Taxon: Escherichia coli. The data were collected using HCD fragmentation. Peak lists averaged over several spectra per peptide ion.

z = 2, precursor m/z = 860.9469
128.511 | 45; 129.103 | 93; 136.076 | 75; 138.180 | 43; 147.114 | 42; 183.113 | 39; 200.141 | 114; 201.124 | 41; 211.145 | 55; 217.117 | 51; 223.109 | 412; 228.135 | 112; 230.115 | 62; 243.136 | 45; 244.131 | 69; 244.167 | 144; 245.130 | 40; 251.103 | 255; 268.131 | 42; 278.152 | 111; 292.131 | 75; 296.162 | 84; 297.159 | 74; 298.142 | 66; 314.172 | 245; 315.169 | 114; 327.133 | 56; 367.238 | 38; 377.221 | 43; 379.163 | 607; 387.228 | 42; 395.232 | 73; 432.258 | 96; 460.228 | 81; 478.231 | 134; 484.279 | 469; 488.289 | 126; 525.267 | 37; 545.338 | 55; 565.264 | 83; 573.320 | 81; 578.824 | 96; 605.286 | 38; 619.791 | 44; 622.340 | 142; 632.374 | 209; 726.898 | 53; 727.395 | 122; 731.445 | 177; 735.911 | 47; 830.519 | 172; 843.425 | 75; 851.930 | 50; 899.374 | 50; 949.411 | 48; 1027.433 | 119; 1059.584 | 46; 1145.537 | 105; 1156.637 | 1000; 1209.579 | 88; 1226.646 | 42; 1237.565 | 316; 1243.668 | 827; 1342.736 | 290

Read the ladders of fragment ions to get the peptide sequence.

The precursor at m/z 860.9469, charge 2+, has a neutral mass of 1719.879 Da.

Series: y; read from: C-terminus; start: water plus a proton (19.018):
y1 147.114: +128.096 = K
y3 432.258: +285.144 = a gap that fits E + R, or V + W (order open)
y4 545.338: +113.080 = L/I
y5 632.374: +87.036 = S
y6 731.445: +99.071 = V
y7 830.519: +99.074 = V
y9 1059.584: +229.065 = a gap that fits D + N (order open)
y10 1156.637: +97.053 = P
y11 1243.668: +87.031 = S
y12 1342.736: +99.068 = V
Gap between the last y ion and the whole peptide (MH+): 378.15 = a stretch that the mass alone does not identify

Starting from a proton (1.007), the b series reads from the N-terminus:
b2 251.103: +250.096 = a gap that fits C + F, or S + Y (order open)
b3 379.163: +128.060 = Q
b4 478.231: +99.068 = V
b5 565.264: +87.033 = S

From these steps alone: (250.096 Da)QVSP(229.065 Da)VVSL(285.144 Da)K. L stands for leucine or isoleucine, which have the same mass.

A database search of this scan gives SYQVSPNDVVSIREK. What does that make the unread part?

Gap 250.096 -> SY (250.095)
Gap 229.065 -> ND (229.070)
Gap 285.144 -> RE (285.144)
Whole peptide: calculated 1719.879 Da, measured 1719.879.

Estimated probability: 0.99
Peak assignments:
y1-18	129.103
imm Y	136.076
y1	147.114
internal SI-18	183.113
internal QV-28	200.141
internal SI	201.124
a2	223.109
internal QV	228.135
b2	251.103
internal YQ	292.131
internal QVS-18	297.159
internal DVV	314.172
internal QVS	315.169
internal PND	327.133
b3	379.163
y3	432.258
b4	478.231
internal PNDVV	525.267
y4	545.338
b5	565.264
y10^2	578.824
y11^2	622.340
y5	632.374
y13-18^2	726.898
y13-17^2	727.395
y6	731.445
y7	830.519
y9	1059.584
y10	1156.637
y11-17	1226.646
y11	1243.668
y12	1342.736